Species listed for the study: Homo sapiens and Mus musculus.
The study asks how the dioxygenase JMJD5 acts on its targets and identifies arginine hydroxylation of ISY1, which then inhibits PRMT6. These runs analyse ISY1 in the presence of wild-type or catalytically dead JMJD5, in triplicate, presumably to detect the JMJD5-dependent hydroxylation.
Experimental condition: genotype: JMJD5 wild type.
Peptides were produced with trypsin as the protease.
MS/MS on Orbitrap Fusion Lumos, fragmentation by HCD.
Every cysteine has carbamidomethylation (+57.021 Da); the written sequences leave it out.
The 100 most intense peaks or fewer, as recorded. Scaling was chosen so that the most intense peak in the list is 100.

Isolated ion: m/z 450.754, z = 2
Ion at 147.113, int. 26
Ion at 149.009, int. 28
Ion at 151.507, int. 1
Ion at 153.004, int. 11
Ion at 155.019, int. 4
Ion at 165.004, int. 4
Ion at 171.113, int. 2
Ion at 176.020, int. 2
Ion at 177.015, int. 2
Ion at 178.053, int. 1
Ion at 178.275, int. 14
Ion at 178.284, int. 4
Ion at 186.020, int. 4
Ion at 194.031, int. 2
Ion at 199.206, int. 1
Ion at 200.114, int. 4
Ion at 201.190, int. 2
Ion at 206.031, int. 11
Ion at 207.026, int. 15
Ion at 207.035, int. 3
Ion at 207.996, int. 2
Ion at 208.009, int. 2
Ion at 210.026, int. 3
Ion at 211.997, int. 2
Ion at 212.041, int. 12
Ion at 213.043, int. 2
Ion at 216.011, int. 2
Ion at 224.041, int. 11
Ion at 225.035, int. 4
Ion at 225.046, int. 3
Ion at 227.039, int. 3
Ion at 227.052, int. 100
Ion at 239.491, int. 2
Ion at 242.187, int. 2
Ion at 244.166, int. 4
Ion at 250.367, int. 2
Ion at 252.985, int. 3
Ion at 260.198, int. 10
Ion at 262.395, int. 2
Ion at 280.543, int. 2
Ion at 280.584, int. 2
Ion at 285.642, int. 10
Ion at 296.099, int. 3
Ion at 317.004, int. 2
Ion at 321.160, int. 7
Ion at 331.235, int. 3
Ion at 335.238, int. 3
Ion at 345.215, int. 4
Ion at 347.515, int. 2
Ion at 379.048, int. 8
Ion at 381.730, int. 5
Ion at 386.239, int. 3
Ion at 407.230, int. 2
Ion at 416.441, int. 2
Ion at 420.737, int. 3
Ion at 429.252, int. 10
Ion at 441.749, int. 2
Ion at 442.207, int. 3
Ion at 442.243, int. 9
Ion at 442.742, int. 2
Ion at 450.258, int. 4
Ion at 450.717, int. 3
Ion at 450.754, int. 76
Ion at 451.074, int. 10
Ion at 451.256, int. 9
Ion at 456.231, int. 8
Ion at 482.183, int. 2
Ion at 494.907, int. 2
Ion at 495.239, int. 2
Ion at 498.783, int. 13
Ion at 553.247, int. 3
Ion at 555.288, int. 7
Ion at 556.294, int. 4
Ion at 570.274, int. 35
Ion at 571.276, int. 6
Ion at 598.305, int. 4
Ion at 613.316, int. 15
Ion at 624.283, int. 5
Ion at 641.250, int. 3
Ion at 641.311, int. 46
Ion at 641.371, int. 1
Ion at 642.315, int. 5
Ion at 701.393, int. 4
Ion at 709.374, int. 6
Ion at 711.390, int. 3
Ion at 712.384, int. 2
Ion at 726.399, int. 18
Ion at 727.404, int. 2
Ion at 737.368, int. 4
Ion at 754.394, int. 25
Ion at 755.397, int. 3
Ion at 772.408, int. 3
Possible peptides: {"[Carbamyl]-RAGQNALK": "85%"}
Backbone bonds with an ion: 5 of 7 | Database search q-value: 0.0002 | Precursor neutral mass: 899.493 Da
Annotated peaks:
147.113  y1
260.198  y2
331.235  y3
701.393  y7
200.114  b1
456.231  b4
570.274  b5
285.642  b5++
641.311  b6
321.160  b6++
754.394  b7
242.187  y2-H2O
553.247  b5-NH3
624.283  b6-NH3
737.368  b7-NH3
613.316  a6
726.399  a7
441.749  p-H2O++
442.243  p-NH3++
450.754  p++
442.742  p-NH3++ 13C
451.256  p++ 13C
571.276  b5 13C
642.315  b6 13C
727.404  a7 13C
755.397  b7 13C